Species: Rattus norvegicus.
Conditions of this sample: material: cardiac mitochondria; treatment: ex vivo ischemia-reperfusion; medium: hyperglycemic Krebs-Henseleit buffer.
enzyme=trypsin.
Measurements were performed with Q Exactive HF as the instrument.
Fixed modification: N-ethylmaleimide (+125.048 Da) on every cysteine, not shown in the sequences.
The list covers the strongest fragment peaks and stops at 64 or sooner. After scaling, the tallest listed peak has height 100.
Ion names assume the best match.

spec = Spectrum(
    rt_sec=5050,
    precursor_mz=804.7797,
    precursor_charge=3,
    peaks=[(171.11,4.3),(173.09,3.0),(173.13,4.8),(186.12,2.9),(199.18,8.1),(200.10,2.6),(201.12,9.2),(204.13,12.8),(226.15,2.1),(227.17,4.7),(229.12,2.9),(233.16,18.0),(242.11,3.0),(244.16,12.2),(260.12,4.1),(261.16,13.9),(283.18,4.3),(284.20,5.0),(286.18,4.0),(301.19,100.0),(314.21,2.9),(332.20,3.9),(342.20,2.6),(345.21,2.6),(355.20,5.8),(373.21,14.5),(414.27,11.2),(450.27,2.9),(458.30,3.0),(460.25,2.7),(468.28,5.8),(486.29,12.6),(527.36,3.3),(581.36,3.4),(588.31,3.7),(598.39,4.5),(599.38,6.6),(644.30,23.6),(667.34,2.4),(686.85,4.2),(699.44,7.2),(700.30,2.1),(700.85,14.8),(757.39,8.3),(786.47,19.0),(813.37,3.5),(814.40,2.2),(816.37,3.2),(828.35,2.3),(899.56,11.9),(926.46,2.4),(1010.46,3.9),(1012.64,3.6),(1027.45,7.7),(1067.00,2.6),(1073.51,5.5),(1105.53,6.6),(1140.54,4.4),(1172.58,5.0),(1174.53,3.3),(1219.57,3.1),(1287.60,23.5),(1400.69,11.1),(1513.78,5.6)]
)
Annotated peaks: 204.13 y2 +GK | 301.19 y3 +P | 414.27 y4 +I | 527.36 y5 +L | 598.39 y6 +A | 699.44 y7 +T | 786.47 y8 +S | 899.56 y9 +I | 1012.64 y10 +L | 261.16 b2 +LF | 332.20 b3 +A | 460.25 b4 +Q | 588.31 b5 +Q | 816.37 b6 +C | 1073.51 b8 +KE | 1172.58 b9 +V | 1287.60 b10 +D | 644.30 b10^2 | 1400.69 b11 +I | 700.85 b11^2 | 1513.78 b12 +L | 757.39 b12^2 | 186.12 y2-18 | 283.18 y3-18 | 581.36 y6-17 | 926.46 b7-18 | 233.16 a2 | 173.09 internal TA | 173.13 internal IS-28 | 199.18 internal IL-28 | 200.10 internal AQ | 201.12 internal IS | 227.17 internal IL | 229.12 internal EV | 242.11 internal STA-18 | 260.12 internal STA | 286.18 internal TAL | 314.21 internal LIS | 342.20 internal DIL | 373.21 internal ISTA
Shortlist:
1. LFAQQCKEVDILISTALIPGK, confident
Mods: only the fixed ones; Molecular formula: C110H182N26O32S; Calculated monoisotopic mass: 2411.3134 Da; Precursor mass error: +1.6 ppm; Intensity explained: 78%; Cleavages seen: 17 of 20; Protein: proton-translocating NAD(P)(+) transhydrogenase (Nnt, A0A8I6A0P0); Position in protein: 358-378; Organism: Rattus norvegicus; Order not fixed by the main ion series: L1-F2, K7-E8, G20-K21